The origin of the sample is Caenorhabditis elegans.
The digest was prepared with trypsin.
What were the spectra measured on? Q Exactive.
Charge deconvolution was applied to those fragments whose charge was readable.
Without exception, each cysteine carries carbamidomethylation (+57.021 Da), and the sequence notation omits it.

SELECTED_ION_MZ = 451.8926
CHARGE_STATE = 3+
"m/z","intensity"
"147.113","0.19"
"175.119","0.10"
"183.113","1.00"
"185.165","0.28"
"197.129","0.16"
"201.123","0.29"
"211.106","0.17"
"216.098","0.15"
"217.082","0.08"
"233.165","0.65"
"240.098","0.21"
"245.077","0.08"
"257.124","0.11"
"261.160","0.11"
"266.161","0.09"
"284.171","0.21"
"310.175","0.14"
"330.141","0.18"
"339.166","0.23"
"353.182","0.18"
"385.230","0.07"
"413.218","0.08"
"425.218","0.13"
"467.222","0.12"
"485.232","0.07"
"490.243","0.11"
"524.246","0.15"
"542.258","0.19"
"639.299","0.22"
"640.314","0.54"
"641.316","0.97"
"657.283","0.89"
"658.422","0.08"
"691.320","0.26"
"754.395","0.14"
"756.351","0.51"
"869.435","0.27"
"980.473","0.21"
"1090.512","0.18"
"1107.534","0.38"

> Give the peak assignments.
147.113 = y(1) +K | 284.171 = y(2) +H | 413.218 = y(3) +E | 542.258 = y(4) +E | 657.283 = y(5) +D | 756.351 = y(6) +V | 869.435 = y(7) +L | 485.232 = b(4) | 266.161 = y(2)-H2O | 524.246 = y(4)-H2O | 980.473 = y(8)-NH3 | 490.243 = y(8)-H2O²⁺ | 1107.534 = y(9)-H2O | 211.106 = b(2)-H2O | 339.166 = b(3)-H2O | 467.222 = b(4)-H2O | 201.123 = a(2)

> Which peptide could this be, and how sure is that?
EVQQLVDEEHK
Match probability: 99%

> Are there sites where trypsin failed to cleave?
None present.